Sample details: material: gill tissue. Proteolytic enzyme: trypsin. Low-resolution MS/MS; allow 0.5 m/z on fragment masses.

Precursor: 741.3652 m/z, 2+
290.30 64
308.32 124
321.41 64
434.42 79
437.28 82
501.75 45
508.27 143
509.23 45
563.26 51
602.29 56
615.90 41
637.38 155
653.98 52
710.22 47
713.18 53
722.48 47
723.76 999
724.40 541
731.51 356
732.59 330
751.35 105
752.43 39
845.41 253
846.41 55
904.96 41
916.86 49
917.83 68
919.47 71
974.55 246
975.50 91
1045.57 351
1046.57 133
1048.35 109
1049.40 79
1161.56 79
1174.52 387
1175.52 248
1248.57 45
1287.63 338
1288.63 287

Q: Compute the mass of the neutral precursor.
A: Neutral mass: 1480.716 Da; formula: (m/z − 1.00728) × 2.

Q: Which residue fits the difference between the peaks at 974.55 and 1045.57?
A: Gap: 71.02 | Match: alanine (A) | Residue mass: 71.04

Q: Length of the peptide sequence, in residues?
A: It has 14 residues.

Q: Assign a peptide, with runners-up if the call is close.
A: GHLEAENPAELSSK
Confidence: confident, 99%
Other contenders: none found

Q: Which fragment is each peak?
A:
321.41 → y3
434.42 → y4
563.26 → y5
731.51 → y7
845.41 → y8
974.55 → y9
1045.57 → y10
1174.52 → y11
1287.63 → y12
713.18 → y13(2+)
308.32 → b3
437.28 → b4
508.27 → b5
637.38 → b6
751.35 → b7
919.47 → b9
1048.35 → b10
1161.56 → b11
1248.57 → b12
290.30 → b3-18
509.23 → b5 M+1
752.43 → b7 M+1
846.41 → y8 M+1
975.50 → y9 M+1
1046.57 → y10 M+1
1049.40 → b10 M+1
1175.52 → y11 M+1
1288.63 → y12 M+1

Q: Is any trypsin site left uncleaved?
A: Missed cleavages: none.

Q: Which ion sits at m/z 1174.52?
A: The ion y11 gives the peak at m/z 1174.52; it corresponds to the last 11 residues (EAENPAELSSK), charge 1+.